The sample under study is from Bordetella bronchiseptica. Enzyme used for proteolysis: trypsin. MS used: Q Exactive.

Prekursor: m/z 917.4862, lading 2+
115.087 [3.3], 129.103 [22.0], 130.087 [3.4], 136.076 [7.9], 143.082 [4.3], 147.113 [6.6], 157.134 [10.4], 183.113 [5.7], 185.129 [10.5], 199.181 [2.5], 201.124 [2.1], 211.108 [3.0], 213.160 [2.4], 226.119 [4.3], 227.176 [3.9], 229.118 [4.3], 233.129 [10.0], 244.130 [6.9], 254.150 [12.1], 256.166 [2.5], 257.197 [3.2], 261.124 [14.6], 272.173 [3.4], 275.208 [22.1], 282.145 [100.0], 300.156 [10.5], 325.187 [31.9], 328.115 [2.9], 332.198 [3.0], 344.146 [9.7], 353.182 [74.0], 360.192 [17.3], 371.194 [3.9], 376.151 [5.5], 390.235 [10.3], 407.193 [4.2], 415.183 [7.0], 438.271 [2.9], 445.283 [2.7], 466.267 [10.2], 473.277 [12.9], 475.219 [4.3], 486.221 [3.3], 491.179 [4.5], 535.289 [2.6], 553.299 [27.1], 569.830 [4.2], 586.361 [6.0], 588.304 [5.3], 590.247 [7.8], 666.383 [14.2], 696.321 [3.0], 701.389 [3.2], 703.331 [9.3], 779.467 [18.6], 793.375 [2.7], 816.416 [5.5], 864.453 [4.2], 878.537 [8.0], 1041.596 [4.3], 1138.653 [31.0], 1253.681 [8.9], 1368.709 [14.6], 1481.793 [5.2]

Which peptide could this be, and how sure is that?
1. (pyro)-QVAALDDPYVLIYDKK (99%)

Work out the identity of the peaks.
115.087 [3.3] [internal AA-CO], 129.103 [22.0] [y1-H2O], 130.087 [3.4] [y1-NH3], 136.076 [7.9] [imm(Y)], 143.082 [4.3] [internal AA], 147.113 [6.6] [y1], 157.134 [10.4] [internal AL-CO], 183.113 [5.7] [a2], 185.129 [10.5] [internal AL], 199.181 [2.5] [internal LI-CO], 201.124 [2.1] [internal LD-CO], 211.108 [3.0] [b2], 213.160 [2.4] [internal VL], 226.119 [4.3] [unknown], 227.176 [3.9] [internal LI], 229.118 [4.3] [internal LD], 233.129 [10.0] [internal PY-CO], 244.130 [6.9] [internal DK], 254.150 [12.1] [a3], 256.166 [2.5] [internal AAL], 257.197 [3.2] [y2-H2O], 261.124 [14.6] [internal PY], 272.173 [3.4] [unknown], 275.208 [22.1] [y2], 282.145 [100.0] [b3], 300.156 [10.5] [internal ALD], 325.187 [31.9] [a4], 328.115 [2.9] [internal DDP], 332.198 [3.0] [unknown], 344.146 [9.7] [internal LDD], 353.182 [74.0] [b4], 360.192 [17.3] [internal PYV], 371.194 [3.9] [internal AALD], 376.151 [5.5] [internal DPY], 390.235 [10.3] [y3], 407.193 [4.2] [internal YDK], 415.183 [7.0] [internal ALDD], 438.271 [2.9] [a5], 445.283 [2.7] [unknown], 466.267 [10.2] [b5], 473.277 [12.9] [internal PYVL], 475.219 [4.3] [internal DPYV], 486.221 [3.3] [unknown], 491.179 [4.5] [internal DDPY], 535.289 [2.6] [y4-H2O], 553.299 [27.1] [y4], 569.830 [4.2] [y9^2], 586.361 [6.0] [internal PYVLI], 588.304 [5.3] [unknown], 590.247 [7.8] [unknown], 666.383 [14.2] [y5], 696.321 [3.0] [b7], 701.389 [3.2] [unknown], 703.331 [9.3] [unknown], 779.467 [18.6] [y6], 793.375 [2.7] [b8], 816.416 [5.5] [unknown], 864.453 [4.2] [unknown], 878.537 [8.0] [y7], 1041.596 [4.3] [y8], 1138.653 [31.0] [y9], 1253.681 [8.9] [y10], 1368.709 [14.6] [y11], 1481.793 [5.2] [y12]

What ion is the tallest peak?
Peak m/z 282.145 -> b3: the first 3 residues (QVA), charge 1+.